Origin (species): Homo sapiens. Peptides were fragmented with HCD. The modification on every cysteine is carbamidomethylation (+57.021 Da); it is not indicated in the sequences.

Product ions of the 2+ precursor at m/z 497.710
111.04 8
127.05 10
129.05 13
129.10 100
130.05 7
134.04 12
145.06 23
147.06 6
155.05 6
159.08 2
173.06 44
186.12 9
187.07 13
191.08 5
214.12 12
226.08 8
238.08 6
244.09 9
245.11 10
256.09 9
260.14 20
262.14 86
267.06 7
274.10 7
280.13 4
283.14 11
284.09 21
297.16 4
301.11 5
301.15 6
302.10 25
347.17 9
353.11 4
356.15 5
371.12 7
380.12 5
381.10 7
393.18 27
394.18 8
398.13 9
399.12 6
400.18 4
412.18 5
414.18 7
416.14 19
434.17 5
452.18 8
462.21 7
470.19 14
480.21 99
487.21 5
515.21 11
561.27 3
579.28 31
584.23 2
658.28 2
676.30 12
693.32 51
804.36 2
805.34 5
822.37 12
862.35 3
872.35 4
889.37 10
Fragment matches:
m/z 480.21: y4
m/z 262.14: y2
m/z 693.32: y6
m/z 173.06: b2
m/z 579.28: y5
m/z 393.18: y3
m/z 302.10: b3
m/z 145.06: a2
m/z 284.09: b3-H2O
m/z 260.14: MK internal
m/z 416.14: b4
m/z 187.07: GE internal
m/z 134.04: y1
m/z 676.30: y6-NH3
m/z 822.37: y7
m/z 214.12: NV internal
m/z 515.21: b5
m/z 283.14: NVS-H2O internal
m/z 245.11: y2-NH3
m/z 186.12: NV-CO internal
m/z 244.09: EN internal
m/z 398.13: b4-H2O
m/z 347.17: SMK internal
m/z 226.08: EN-H2O internal
m/z 462.21: y4-H2O
m/z 274.10: a3
m/z 399.12: b4-NH3
m/z 155.05: b2-H2O
m/z 301.15: NVS internal
m/z 301.11: GEN internal
m/z 487.21: a5
m/z 805.34: y7-NH3
m/z 400.18: GENV internal
m/z 862.35: y8-NH3
m/z 561.27: y5-H2O
m/z 159.08: GE-CO internal
m/z 584.23: b6-H2O
m/z 804.36: y7-H2O
Best candidate: DGENVSMKD - 99%
Modifications: none; Molecular formula: C38H63N11O18S; Theoretical neutral mass: 993.4073 Da; Backbone bonds with an ion: 7 of 8; Taxon: Homo sapiens; Precursor neutral mass: 993.405 Da; Order not shown by the fragments: D1-G2